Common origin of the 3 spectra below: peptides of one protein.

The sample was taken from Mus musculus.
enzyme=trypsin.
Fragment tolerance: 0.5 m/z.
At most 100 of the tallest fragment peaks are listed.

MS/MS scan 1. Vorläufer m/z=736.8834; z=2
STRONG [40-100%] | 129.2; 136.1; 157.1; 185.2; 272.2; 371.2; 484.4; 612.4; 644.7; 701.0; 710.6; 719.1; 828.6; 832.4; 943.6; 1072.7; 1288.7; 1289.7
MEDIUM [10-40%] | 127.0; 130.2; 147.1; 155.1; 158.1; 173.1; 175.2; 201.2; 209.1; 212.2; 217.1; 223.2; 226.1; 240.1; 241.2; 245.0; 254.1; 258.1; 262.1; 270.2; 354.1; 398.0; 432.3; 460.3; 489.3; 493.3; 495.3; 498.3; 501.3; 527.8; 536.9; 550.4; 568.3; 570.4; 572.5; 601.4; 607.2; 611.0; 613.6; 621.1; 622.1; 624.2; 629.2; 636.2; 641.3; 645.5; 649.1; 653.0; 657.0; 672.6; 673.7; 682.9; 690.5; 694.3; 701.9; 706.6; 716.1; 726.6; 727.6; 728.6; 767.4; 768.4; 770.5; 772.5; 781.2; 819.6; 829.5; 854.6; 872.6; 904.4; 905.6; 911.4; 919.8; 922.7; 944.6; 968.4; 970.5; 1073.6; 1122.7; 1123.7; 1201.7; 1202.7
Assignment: ALSEEDSEKLVPR [very strong, 99%]
Fragment assignments:
mz,ion
157.1,a2
175.2,y1
185.2,b2
254.1,b3-H2O or y2-H2O
272.2,b3 or y2
371.2,y3
484.4,y4
536.9,y9++
601.4,y10++ or b11++
612.4,y5
828.6,y7
829.5,y7 isotope
943.6,y8
944.6,y8 isotope
1072.7,y9
1073.6,y9 isotope
1201.7,y10
1202.7,y10 isotope
1288.7,y11
1289.7,y11 isotope

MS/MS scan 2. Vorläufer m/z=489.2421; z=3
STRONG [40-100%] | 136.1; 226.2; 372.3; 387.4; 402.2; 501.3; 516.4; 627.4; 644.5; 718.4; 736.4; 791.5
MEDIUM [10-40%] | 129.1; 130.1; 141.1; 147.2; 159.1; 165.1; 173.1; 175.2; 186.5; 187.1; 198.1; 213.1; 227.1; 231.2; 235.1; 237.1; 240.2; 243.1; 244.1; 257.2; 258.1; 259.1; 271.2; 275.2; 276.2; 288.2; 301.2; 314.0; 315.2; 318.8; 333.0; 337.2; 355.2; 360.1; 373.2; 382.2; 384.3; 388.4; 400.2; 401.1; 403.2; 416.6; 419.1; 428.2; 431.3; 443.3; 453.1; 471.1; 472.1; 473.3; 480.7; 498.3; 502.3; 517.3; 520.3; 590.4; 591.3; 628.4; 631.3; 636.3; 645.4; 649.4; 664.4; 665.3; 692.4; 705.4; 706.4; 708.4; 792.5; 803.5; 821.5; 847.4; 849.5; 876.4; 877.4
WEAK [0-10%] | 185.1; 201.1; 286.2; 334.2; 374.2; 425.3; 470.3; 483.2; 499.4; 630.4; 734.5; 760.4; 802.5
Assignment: TYHVYPDFAPQK [very strong, 99%]
Fragment assignments:
mz,ion
129.1,y1-H2O
136.1,imm(Y)
147.2,y1
237.1,a2
257.2,y2-H2O
275.2,y2
372.3,y3
373.2,y3 isotope
402.2,b3
403.2,b3 isotope
425.3,y4-H2O
443.3,y4
501.3,b4
502.3,b4 isotope
590.4,y5
664.4,b5
665.3,b5 isotope
705.4,y6
802.5,y7
876.4,b7

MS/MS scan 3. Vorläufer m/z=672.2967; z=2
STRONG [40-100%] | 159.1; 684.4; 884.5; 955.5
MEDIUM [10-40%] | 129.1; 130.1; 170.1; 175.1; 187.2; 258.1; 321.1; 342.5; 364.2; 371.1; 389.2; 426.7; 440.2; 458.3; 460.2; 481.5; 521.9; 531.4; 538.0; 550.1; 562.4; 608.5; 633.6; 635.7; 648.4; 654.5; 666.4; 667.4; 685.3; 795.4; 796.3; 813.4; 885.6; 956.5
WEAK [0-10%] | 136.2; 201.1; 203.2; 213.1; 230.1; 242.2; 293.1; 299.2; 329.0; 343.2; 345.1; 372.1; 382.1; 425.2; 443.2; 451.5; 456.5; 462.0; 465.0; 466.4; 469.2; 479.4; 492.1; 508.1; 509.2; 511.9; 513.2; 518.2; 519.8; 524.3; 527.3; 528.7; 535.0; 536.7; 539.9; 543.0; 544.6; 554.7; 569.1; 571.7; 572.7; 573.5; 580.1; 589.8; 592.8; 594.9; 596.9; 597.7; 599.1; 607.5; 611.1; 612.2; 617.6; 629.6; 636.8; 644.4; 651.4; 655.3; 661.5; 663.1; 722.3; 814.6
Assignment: DSWAAEPEHSSK [very strong, 99%]
Fragment assignments:
mz,ion
129.1,y1-H2O
159.1,imm(W)
175.1,a2
203.2,b2
321.1,y3
371.1,b3-H2O
372.1,b3-H2O isotope
389.2,b3
440.2,y4-H2O
458.3,y4
460.2,b4
513.2,b5-H2O
531.4,b5
684.4,y6
685.3,y6 isotope
795.4,y7-H2O
813.4,y7
884.5,y8
885.6,y8 isotope
955.5,y9
956.5,y9 isotope

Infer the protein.
Zinc fingers and homeoboxes protein 2 (Zhx2, Q8C0C0).

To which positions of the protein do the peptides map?
DSWAAEPEHSSK (45-56), TYHVYPDFAPQK (521-532), ALSEEDSEKLVPR (736-748).

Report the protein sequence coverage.
In residues: 37 of 836, or 4%.